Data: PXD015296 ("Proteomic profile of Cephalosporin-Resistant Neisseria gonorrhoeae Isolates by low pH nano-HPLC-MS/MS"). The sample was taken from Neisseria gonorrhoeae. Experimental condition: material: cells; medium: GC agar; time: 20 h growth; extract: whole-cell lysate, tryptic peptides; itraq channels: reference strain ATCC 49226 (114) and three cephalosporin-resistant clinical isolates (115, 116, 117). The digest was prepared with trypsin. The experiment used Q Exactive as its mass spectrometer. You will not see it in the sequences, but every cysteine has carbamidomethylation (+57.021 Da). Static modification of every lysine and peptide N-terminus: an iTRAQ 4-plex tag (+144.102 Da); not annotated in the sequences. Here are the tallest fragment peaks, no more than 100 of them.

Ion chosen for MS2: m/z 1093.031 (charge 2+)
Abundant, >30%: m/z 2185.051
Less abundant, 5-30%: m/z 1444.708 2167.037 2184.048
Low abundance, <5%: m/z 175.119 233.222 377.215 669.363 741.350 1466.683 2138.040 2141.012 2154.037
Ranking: {"ASLSTDSFISAASFQETTR with a sodium ion in place of a proton (+21.982 Da) (unlocalised)": "40%"}
Annotated peaks:
- 175.119: y1
- 377.215: y3
- 741.350: b6
- 1444.708: y13
- 2185.051: parent